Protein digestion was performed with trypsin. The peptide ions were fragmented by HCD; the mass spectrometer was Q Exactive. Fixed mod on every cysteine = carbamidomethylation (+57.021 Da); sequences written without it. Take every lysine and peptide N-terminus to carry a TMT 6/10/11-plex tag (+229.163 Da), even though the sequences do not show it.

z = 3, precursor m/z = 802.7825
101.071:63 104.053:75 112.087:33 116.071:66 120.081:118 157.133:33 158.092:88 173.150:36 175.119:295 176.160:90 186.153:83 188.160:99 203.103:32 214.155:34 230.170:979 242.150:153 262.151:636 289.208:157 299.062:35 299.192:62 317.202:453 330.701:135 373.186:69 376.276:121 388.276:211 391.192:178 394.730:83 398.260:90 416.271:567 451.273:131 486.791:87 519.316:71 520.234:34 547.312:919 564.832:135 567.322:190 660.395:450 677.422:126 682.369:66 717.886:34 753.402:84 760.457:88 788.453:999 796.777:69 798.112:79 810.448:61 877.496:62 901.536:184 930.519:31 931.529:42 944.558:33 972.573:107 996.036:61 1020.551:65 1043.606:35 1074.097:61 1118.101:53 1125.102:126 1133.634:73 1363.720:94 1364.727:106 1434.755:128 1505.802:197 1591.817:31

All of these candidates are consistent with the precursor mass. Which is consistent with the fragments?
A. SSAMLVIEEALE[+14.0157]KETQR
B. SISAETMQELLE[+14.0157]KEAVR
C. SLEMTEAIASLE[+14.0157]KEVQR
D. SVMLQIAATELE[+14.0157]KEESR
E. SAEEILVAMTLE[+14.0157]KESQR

D, namely SVMLQIAATELE[+14.0157]KEESR. Per candidate, the matched b and y ions number 2 for A, 3 for B, 2 for C, 24 for D and 4 for E.

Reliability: highly likely, 90%
Peaks accounted for: 175.12 = y1; 262.15 = y2; 391.19 = y3; 520.23 = y4; 877.50 = y5; 1020.55 = y6; 1133.63 = y7; 567.32 = y7^2; 1363.72 = y9; 682.37 = y9^2; 1434.76 = y10; 717.89 = y10^2; 1505.80 = y11; 753.40 = y11^2; 930.52 = y14^2; 996.04 = y15^2; 317.20 = b1; 416.27 = b2; 547.31 = b3; 660.40 = b4; 788.45 = b5; 901.54 = b6; 972.57 = b7; 1043.61 = b8; 158.09 = y1-17; 373.19 = y3-18; 398.26 = b2-18; 289.21 = a1; 388.28 = a2; 519.32 = a3; 760.46 = a5; 796.78 = parent-18^3; 214.16 = LQ-28 internal; 242.15 = LQ internal; 101.07 = immonium Q; 104.05 = immonium M; 112.09 = immonium R-17; 230.17 = cleaved tag; 1364.73 = y9 iso1